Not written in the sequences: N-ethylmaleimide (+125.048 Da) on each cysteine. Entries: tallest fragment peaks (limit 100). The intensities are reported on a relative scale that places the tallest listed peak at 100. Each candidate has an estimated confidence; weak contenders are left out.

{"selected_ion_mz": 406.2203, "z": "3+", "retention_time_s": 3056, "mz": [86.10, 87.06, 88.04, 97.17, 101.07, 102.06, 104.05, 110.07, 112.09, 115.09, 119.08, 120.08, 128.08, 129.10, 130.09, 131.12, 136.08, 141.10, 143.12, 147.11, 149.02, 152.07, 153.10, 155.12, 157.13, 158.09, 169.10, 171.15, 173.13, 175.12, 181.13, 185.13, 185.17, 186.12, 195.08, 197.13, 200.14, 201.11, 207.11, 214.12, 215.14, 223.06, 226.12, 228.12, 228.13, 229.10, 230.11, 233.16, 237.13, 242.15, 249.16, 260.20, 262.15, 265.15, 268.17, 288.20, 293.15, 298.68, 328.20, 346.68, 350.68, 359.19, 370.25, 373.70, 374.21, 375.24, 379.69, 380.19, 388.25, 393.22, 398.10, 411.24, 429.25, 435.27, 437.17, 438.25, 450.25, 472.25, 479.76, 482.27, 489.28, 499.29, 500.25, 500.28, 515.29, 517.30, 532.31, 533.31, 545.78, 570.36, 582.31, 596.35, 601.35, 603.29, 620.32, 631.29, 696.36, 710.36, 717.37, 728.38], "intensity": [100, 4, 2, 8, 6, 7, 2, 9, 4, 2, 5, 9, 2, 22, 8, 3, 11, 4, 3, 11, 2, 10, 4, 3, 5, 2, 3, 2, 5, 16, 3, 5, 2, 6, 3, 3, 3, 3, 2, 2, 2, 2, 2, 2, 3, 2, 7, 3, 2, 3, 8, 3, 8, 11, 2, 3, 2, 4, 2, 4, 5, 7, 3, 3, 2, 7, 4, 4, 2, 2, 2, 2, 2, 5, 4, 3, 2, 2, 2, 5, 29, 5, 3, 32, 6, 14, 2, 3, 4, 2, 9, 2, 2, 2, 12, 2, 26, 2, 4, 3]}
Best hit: KQATAPMNLSR
Probability: 99%
Elemental formula: C50H89N17O16S | Precursor mass error: -0.3 ppm | Matched intensity: 47% | Backbone bonds with an ion: 8 of 10 | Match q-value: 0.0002 | Protein's organism: Drosophila melanogaster | Order taken from the database: K1-A3
Annotated peaks: 86.10 = immonium L/I, 87.06 = immonium N, 101.07 = immonium Q, 104.05 = immonium M, 112.09 = immonium R-NH3, 120.08 = b(2)-H2O^2, 141.10 = int AP-CO, 158.09 = y(1)-NH3, 169.10 = int AP, 175.12 = y(1), 200.14 = int NL-CO, 201.11 = int PM-CO, 228.13 = int NL, 229.10 = int PM, 262.15 = y(2), 328.20 = b(3), 350.68 = y(6)-NH3^2, 359.19 = y(6)^2, 375.24 = y(3), 411.24 = b(4)-H2O, 429.25 = b(4), 472.25 = y(4)-NH3, 482.27 = b(5)-H2O, 489.28 = y(4), 500.28 = b(5), 603.29 = y(5)-NH3, 620.32 = y(5), 710.36 = b(7)-H2O, 717.37 = y(6), 728.38 = b(7)

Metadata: The sample was taken from Drosophila melanogaster. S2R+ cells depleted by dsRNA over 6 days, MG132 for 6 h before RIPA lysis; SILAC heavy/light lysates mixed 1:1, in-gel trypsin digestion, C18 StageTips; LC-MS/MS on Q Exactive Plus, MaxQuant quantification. Sample details: strain: S2R+; material: cells; genotype: control knockdown (lacZ dsRNA). The protein sample was treated with trypsin for digestion. Instrument: Q Exactive Plus; fragmentation: HCD.